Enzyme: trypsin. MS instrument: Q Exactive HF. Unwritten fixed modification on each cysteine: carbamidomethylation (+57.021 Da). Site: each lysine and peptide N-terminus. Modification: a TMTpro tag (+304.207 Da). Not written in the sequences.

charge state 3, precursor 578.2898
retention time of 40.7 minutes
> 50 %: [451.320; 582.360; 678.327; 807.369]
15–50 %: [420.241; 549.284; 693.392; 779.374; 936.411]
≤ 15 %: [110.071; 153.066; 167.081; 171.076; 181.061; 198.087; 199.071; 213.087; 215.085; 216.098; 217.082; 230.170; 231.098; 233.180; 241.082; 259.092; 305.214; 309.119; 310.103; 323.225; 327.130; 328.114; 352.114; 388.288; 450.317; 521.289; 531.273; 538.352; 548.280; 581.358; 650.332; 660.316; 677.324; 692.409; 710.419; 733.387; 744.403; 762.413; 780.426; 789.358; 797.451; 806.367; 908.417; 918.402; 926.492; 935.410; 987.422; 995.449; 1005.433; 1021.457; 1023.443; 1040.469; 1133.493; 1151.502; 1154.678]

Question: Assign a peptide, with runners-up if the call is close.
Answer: DEEEESQMK (0.99)

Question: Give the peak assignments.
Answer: SQ-H2O internal at 198.087 | ES-H2O internal at 199.071 | SQ internal at 216.098 | ES internal at 217.082 | EE-CO internal at 231.098 | EE-H2O internal at 241.082 | EE internal at 259.092 | whole tag at 305.214 | b1 at 420.241 | y1 at 451.320 | a2 at 521.289 | b2-H2O at 531.273 | b2 at 549.284 | y2 at 582.360 | a3 at 650.332 | b3-H2O at 660.316 | b3 at 678.327 | y3-H2O at 692.409 | y3-NH3 at 693.392 | y3 at 710.419 | a4 at 779.374 | y4-NH3 at 780.426 | b4-H2O at 789.358 | y4 at 797.451 | b4 at 807.369 | a5 at 908.417 | b5-H2O at 918.402 | y5 at 926.492 | b5 at 936.411 | a6 at 995.449 | b6-H2O at 1005.433 | b6 at 1023.443 | b7-H2O at 1133.493 | b7 at 1151.502

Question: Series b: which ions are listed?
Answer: b1, b2, b3, b4, b5, b6 and b7.

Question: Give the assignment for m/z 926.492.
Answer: Peak at m/z 926.492, assigned y5: the last 5 residues (ESQMK), charge 1+.